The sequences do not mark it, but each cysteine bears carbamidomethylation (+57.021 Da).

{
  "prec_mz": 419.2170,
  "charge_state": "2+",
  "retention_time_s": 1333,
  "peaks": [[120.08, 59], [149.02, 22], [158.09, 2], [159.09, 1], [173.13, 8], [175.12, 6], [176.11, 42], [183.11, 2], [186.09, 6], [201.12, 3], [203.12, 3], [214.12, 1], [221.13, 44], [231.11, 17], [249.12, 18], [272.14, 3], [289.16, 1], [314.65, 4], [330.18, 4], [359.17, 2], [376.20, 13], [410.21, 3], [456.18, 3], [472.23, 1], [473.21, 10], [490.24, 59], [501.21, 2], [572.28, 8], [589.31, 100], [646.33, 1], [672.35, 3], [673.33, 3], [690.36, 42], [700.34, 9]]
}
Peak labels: 120.08 [imm F], 158.09 [y1-NH3+], 173.13 [internal TV-CO], 175.12 [y1+], 183.11 [internal TV-H2O], 201.12 [internal TV], 214.12 [internal VN], 221.13 [a2+], 231.11 [b2-H2O+], 249.12 [b2+], 272.14 [y2-NH3+], 289.16 [y2+], 330.18 [b3-H2O+], 359.17 [y3-NH3+], 376.20 [y3+], 410.21 [precursor-H2O++], 472.23 [y4-H2O+], 473.21 [y4-NH3+], 490.24 [y4+], 572.28 [y5-NH3+], 589.31 [y5+], 672.35 [y6-H2O+], 673.33 [y6-NH3+], 690.36 [y6+]
Sequence: FTVNSNR - very high
PTMs: none | Matched intensity: 82% | Bonds covered: 6 of 6 | Taxon: Homo sapiens | Precursor neutral mass: 836.419 Da

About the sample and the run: Organism of origin: Homo sapiens. Cleaved with trypsin. Peptide fragmentation: HCD.